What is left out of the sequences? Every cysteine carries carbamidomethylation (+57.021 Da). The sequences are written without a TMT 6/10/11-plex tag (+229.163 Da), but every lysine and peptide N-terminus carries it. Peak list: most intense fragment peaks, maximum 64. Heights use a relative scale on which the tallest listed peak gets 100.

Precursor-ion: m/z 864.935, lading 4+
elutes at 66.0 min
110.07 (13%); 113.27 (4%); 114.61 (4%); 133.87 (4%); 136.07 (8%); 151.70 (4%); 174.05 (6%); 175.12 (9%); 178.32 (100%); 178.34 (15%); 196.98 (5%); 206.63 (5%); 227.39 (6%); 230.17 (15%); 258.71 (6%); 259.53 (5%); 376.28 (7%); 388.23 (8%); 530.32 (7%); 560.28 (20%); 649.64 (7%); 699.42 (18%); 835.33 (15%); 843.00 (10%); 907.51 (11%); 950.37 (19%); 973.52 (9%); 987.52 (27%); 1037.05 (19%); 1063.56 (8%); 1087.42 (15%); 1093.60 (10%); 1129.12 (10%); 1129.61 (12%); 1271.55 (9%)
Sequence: QLIDITGKNQDECVIALHDCN[Deamidated]GDVNR
Confidence in the match: 0.99
Elemental formula: C138[13C]8H240N40[15N]2O50S2 | Theoretical neutral mass: 3455.7179 Da | Intensity explained: 51% | Bond coverage: 13 of 25 | Source protein: Ubiquitin-associated protein 2-like (UBAP2L, Q14157) | Protein's organism: Homo sapiens | Order not fixed by the main ion series: Q1-D4, I5-D11, C20-N21, G22-D23, V24-N25
Peak identities: 110.07 = immonium H, 175.12 = y1, 230.17 = cleaved tag, 388.23 = y3, 560.28 = y5, 699.42 = b4, 835.33 = y7, 843.00 = b11++, 907.51 = b12++, 950.37 = y8, 987.52 = b13++, 1037.05 = b14++, 1087.42 = y9, 1093.60 = b15++, 1129.12 = b16++, 1271.55 = y11

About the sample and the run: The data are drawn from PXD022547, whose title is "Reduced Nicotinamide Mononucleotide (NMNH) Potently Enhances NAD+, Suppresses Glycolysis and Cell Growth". The sample originates from Homo sapiens. Experimental condition: material: cultured cells. The peptides result from digestion with trypsin. Instrument used: Orbitrap Fusion Lumos. Fragmentation used: HCD.